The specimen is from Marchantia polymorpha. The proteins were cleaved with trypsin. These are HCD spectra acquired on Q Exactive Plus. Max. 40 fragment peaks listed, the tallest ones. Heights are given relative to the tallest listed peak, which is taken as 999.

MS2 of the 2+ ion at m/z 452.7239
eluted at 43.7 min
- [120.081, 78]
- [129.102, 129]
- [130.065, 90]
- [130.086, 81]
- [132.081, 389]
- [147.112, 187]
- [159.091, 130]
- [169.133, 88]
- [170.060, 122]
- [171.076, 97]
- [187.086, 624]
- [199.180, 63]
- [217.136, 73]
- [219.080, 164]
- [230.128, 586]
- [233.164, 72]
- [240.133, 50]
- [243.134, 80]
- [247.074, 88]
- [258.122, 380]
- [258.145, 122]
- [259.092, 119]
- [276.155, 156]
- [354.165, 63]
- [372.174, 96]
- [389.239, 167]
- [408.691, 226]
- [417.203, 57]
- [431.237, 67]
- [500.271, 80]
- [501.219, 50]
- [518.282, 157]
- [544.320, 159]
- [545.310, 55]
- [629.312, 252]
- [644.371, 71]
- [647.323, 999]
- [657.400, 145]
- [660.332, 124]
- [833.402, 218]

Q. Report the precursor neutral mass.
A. First m/z − 1.00728, then × 2: 903.433 Da.

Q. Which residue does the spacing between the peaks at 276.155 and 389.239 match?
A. Taking the difference yields 113.084, in agreement with leucine or isoleucine (L/I), residue mass 113.084.

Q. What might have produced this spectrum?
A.
#1 AWEELEK (prob. 99%)

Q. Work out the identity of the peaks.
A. 147.112 y1 | 276.155 y2 | 389.239 y3 | 518.282 y4 | 647.323 y5 | 833.402 y6 | 417.203 y6++ | 258.122 b2 | 129.102 y1-H2O | 130.086 y1-NH3 | 258.145 y2-H2O | 500.271 y4-H2O | 629.312 y5-H2O | 408.691 y6-NH3++ | 230.128 a2 | 243.134 internal-EL | 259.092 internal-EE | 354.165 internal-EEL-H2O | 372.174 internal-EEL | 501.219 internal-EELE | 159.091 imm W